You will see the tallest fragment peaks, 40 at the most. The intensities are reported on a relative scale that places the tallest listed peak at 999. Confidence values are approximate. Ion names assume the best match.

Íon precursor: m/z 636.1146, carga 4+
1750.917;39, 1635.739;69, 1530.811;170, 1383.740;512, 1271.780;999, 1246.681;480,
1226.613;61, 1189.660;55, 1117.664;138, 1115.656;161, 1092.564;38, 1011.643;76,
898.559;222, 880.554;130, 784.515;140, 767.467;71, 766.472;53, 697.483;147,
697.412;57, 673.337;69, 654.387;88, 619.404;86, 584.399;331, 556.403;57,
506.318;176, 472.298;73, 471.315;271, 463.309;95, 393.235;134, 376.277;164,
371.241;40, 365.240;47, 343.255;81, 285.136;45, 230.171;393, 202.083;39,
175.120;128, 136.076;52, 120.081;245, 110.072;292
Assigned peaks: 110.072 (imm H), 120.081 (imm F), 175.120 (y1), 202.083 (SN internal), 230.171 (tag ion), 285.136 (FH internal), 343.255 (b1), 371.241 (y3), 471.315 (b2), 472.298 (y6++), 556.403 (a3), 584.399 (b3), 697.483 (b4), 784.515 (b5), 880.554 (b6-H2O), 898.559 (b6), 1011.643 (b7), 1189.660 (y8), 1246.681 (y9), 1383.740 (y10), 1530.811 (y11)
Best hit: [TMT6plex]-LQLLSNLFHGMDK[TMT6plex]NTPVR
Probability correct: 99%
Modifications: a TMT 6/10/11-plex tag on the N-terminus and a TMT 6/10/11-plex tag on K13; Matched intensity: 60%; Backbone bonds with an ion: 13 of 17; Protein match: Eukaryotic translation initiation factor 3 subunit M (EIF3M, Q7L2H7); Taxon: Homo sapiens; Order taken from the database: M11-D12, K13-T15, P16-V17

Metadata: Biological source: Homo sapiens. enzyme=trypsin. The spectra were recorded on Q Exactive HF-X. The software merged each recognised isotope cluster into one peak at charge 1.